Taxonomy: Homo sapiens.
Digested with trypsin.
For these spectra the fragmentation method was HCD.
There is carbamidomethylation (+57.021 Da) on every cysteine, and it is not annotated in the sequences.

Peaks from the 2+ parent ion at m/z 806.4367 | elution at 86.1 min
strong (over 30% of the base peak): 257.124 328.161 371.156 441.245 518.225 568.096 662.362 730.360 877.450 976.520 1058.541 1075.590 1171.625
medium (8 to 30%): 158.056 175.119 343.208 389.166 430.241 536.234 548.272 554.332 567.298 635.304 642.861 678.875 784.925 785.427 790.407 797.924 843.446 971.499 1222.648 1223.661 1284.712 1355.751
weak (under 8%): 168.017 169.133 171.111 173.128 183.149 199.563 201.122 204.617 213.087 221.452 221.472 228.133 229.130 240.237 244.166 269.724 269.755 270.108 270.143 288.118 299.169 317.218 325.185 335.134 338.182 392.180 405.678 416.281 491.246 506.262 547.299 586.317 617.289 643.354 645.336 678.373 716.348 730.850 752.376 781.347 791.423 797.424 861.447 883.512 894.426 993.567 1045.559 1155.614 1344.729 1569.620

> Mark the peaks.
175.12 → y(1)
343.21 → y(3)
430.24 → y(4)
567.30 → y(5)
730.36 → y(6)
843.45 → y(7)
971.50 → y(8)
1058.54 → y(9)
1171.63 → y(10)
586.32 → y(10)(2+)
1284.71 → y(11)
642.86 → y(11)(2+)
1355.75 → y(12)
678.37 → y(12)(2+)
158.06 → b(1)
257.12 → b(2)
328.16 → b(3)
441.25 → b(4)
554.33 → b(5)
1045.56 → b(9)
229.13 → a(2)
797.42 → precursor-18(2+)
797.92 → precursor-17(2+)
171.11 → VA internal
173.13 → LS-28 internal
201.12 → LS internal

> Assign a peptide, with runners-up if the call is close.
(carb)-NVALLSQLYHSPAR (firm, 99%)

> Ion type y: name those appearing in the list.
y1, y3, y4, y5, y6, y7, y8, y9, y10, y11 and y12.

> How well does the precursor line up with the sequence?
theoretical_mz=806.4337; error=+3.7 ppm.

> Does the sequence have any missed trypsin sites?
No, none.